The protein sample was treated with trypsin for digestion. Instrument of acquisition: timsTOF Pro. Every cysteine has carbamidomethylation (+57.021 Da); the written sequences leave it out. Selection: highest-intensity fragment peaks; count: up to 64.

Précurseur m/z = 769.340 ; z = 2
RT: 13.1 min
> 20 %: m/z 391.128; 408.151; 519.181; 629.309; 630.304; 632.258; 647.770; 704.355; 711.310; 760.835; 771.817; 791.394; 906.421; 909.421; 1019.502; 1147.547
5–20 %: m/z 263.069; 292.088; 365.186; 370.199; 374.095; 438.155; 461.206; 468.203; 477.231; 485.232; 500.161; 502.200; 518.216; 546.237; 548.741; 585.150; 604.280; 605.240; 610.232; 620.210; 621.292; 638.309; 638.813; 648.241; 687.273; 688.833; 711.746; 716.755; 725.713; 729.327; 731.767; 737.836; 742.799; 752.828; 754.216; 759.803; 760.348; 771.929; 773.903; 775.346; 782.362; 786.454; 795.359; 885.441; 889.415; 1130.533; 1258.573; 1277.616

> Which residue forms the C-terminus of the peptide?
R, arginine.

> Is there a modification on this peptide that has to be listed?
Yes, it carries oxidation on M2.

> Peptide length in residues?
Number of residues: 13.

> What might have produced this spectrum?
DM(ox)QQLDSNLNSTR [confident, 99%]

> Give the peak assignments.
263.069 -> b2, 374.095 -> b3-NH3, 391.128 -> b3, 477.231 -> y4, 485.232 -> int(QQLD), 519.181 -> b4, 629.309 -> y11-H2O 2+, 632.258 -> b5, 638.309 -> y11 2+, 704.355 -> y6, 760.348 -> precursor-H2O 2+, 760.835 -> precursor-NH3 2+, 791.394 -> y7, 889.415 -> y8-NH3, 906.421 -> y8, 1019.502 -> y9, 1130.533 -> y10-NH3, 1147.547 -> y10, 1258.573 -> y11-NH3

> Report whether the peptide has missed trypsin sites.
There are none.

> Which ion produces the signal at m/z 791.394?
You are looking at y7 at m/z 791.394, which corresponds to the last 7 residues (SNLNSTR), charge 1+.

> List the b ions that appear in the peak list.
b2, b3, b4 and b5.